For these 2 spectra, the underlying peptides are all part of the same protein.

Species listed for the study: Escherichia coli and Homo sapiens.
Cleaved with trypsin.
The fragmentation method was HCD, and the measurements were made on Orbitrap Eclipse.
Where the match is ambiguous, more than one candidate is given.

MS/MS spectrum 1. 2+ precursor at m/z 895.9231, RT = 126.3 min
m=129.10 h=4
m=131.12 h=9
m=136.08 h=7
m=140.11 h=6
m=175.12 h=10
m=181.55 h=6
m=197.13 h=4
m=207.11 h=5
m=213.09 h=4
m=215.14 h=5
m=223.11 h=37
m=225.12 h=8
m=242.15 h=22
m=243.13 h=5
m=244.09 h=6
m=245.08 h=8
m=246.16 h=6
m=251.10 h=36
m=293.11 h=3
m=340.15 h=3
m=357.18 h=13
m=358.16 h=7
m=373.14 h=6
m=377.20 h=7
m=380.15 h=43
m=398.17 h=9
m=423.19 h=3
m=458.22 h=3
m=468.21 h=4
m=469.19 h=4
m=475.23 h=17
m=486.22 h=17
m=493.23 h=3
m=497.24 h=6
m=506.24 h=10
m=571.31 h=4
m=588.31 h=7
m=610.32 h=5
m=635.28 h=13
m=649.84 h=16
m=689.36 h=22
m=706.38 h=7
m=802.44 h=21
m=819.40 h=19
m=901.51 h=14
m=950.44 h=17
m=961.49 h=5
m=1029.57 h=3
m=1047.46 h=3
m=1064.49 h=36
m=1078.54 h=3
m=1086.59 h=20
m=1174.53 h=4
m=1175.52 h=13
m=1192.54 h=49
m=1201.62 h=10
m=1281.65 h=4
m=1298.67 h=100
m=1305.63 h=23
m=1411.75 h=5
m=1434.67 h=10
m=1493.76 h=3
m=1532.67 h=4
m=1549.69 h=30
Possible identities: {"LQDEIQNMK[Propionyl]EEMAR": 0.90}
Assigned peaks: y1 = 175.12 | b2-NH3 = 225.12 | b2 = 242.15 | y2 = 246.16 | b3-NH3 = 340.15 | b3 = 357.18 | int. DEI = 358.16 | int. QDE = 373.14 | y3 = 377.20 | a4 = 458.22 | b4-H2O = 468.21 | b4-NH3 = 469.19 | b4 = 486.22 | y4 = 506.24 | y5 = 635.28 | y6 = 819.40 | y7 = 950.44 | y8-NH3 = 1047.46 | y8 = 1064.49 | y9-H2O = 1174.53 | y9-NH3 = 1175.52 | y9 = 1192.54 | y10 = 1305.63 | y11 = 1434.67 | y12-NH3 = 1532.67 | y12 = 1549.69

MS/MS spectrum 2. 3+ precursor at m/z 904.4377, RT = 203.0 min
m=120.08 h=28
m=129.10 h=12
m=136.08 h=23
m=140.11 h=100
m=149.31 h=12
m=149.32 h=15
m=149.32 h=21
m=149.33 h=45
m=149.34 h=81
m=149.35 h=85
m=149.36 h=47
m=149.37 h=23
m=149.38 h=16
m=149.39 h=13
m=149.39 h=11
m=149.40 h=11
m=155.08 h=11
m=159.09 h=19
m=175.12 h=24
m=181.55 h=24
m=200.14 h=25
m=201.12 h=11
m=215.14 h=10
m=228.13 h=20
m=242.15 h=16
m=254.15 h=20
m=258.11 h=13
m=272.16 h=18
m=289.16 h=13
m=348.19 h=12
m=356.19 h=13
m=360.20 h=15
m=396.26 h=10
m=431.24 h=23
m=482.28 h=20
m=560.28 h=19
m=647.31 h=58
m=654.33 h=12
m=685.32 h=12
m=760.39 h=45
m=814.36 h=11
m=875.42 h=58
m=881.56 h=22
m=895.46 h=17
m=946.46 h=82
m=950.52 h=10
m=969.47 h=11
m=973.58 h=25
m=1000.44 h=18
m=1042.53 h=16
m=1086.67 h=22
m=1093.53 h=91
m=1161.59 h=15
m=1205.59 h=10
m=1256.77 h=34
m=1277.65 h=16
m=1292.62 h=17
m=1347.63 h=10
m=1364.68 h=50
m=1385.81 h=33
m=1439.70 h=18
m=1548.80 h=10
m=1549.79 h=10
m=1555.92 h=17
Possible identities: {"NLQEAEEWYK[Propionyl]SK[Propionyl]FADLSEAANR": 0.90}
Assigned peaks: F immonium = 120.08 | Y immonium = 136.08 | W immonium = 159.09 | y1 = 175.12 | a2 = 200.14 | int. LS = 201.12 | b2 = 228.13 | int. LQ = 242.15 | int. K[Propionyl]S-H2O = 254.15 | int. QE = 258.11 | int. K[Propionyl]S = 272.16 | y2 = 289.16 | int. YK[Propionyl] = 348.19 | b3 = 356.19 | y3 = 360.20 | y4 = 431.24 | y5 = 560.28 | y6 = 647.31 | b6 = 685.32 | y7 = 760.39 | b7 = 814.36 | y8 = 875.42 | y9 = 946.46 | b8 = 1000.44 | y10 = 1093.53 | y11 = 1277.65 | b10 = 1347.63 | y12 = 1364.68 | y13 = 1548.80 | y13 M+1 = 1549.79

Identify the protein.
Vimentin (VIM, P08670, Homo sapiens).

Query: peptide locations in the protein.
NLQEAEEWYKSKFADLSEAANR (283-304), LQDEIQNMKEEMAR (365-378).

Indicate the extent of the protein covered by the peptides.
Covered residues: 36/466 (8%).